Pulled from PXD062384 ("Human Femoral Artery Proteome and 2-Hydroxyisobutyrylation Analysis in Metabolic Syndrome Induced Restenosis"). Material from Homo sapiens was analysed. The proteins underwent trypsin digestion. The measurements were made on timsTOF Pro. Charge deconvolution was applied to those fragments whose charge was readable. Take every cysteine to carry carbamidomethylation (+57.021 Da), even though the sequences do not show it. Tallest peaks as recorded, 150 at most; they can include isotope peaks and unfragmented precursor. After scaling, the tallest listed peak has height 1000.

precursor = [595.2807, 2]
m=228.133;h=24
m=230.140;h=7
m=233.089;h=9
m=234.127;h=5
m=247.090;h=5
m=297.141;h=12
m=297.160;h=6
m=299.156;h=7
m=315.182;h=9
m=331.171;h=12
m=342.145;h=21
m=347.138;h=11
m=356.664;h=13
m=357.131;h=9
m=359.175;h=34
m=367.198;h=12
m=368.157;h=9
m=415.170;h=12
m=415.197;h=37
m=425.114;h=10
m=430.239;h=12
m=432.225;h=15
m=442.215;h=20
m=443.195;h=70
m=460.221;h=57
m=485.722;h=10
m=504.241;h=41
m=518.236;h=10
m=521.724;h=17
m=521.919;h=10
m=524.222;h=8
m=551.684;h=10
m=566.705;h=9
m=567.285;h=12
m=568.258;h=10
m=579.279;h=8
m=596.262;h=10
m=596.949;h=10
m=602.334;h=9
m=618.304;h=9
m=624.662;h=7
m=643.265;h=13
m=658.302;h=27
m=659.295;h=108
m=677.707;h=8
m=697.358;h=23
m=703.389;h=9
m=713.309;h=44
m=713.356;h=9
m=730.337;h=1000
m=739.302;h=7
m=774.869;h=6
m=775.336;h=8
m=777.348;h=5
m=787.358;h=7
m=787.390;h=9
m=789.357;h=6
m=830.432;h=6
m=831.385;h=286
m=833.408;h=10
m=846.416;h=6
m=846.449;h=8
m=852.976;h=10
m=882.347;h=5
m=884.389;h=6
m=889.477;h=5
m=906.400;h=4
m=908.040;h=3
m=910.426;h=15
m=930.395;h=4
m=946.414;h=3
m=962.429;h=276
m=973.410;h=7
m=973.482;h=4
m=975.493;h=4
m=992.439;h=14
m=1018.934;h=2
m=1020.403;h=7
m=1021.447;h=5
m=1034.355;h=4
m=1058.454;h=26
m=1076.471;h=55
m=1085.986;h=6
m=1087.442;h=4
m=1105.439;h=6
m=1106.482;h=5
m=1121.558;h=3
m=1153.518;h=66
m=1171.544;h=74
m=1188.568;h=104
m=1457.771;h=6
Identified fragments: 504.241 is y4 | 730.337 is y6 | 831.385 is y7 | 962.429 is y8 | 1076.471 is y9 | 228.133 is b2 | 359.175 is b3 | 460.221 is b4 | 713.309 is y6-NH3 | 356.664 is y6-H2O++ | 1058.454 is y9-H2O | 342.145 is b3-NH3 | 442.215 is b4-H2O | 443.195 is b4-NH3 | 432.225 is a4 | 347.138 is int NMT
Top hit: LNMTPEEAER
Reliability: high, 99%
Elemental formula: C48H80N14O19S; Calculated mass: 1188.5445 Da; Cleavages seen: 5 of 9; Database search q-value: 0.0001; From protein: Eukaryotic translation initiation factor 3 subunit E (EIF3E, P60228); Location: 360-369; Residues the ladder does not order: P5-E6, E7-R10